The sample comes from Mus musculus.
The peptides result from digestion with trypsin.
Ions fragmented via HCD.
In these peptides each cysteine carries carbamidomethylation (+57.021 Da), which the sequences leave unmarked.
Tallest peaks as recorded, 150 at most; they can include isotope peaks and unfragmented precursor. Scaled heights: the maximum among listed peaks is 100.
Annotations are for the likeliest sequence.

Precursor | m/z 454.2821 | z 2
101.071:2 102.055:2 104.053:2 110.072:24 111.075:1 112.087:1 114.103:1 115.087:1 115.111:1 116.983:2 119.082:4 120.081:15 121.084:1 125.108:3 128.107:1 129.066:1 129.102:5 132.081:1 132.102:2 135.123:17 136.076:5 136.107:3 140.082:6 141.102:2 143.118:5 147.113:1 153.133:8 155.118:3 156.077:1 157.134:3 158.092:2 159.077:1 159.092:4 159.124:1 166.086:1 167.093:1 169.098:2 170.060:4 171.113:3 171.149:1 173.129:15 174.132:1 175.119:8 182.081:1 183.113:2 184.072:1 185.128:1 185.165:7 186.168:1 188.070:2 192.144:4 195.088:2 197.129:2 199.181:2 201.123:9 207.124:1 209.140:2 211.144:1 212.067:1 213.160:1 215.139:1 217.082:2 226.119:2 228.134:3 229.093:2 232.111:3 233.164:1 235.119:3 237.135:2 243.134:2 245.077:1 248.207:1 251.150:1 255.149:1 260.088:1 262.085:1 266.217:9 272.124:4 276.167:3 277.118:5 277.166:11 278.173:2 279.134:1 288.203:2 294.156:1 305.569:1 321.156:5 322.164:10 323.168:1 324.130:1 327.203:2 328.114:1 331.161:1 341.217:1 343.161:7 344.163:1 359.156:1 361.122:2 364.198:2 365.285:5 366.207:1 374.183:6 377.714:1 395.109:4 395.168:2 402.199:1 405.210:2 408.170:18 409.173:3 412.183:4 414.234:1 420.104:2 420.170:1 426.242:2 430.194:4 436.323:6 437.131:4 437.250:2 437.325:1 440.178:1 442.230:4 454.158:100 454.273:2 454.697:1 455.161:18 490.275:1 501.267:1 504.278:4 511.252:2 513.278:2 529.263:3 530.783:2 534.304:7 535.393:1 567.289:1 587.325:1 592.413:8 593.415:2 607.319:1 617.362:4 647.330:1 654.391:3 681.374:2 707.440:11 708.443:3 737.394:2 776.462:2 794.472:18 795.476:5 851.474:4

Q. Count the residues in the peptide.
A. Residues: 9.

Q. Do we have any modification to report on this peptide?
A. Yes. Mods: a heavy SILAC label on K9.

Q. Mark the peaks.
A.
153.133	y1 +K[Label:13C(6)]
266.217	y2 +L
365.285	y3 +V
436.323	y4 +A
535.393	y5 +V
592.413	y6 +G
707.440	y7 +D
794.472	y8 +S
201.123	b2 +LS
135.123	y1-H2O
136.107	y1-NH3
248.207	y2-H2O
776.462	y8-H2O
183.113	b2-H2O
173.129	a2
228.134	int(GVA)
260.088	int(SDG)
272.124	int(DGV)
327.203	int(GVAV)
343.161	int(DGVA)
359.156	int(SDGV)
174.132	a2 13C
344.163	int(DGVA) 13C
437.325	y4 13C
593.415	y6 13C
708.443	y7 13C
795.476	y8 13C

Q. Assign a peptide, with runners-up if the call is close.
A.
* LSDGVAVLK[Label:13C(6)] - high, 99%

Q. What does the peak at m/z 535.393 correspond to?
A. m/z 535.393: y5, the last 5 residues (VAVLK), charge 1+.

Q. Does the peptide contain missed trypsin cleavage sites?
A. No.

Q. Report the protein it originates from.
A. 60 kDa heat shock protein, mitochondrial (Hspd1, P63038), residues 397 to 405.

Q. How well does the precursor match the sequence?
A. The error is +1.6 ppm relative to the theoretical m/z of 454.2814.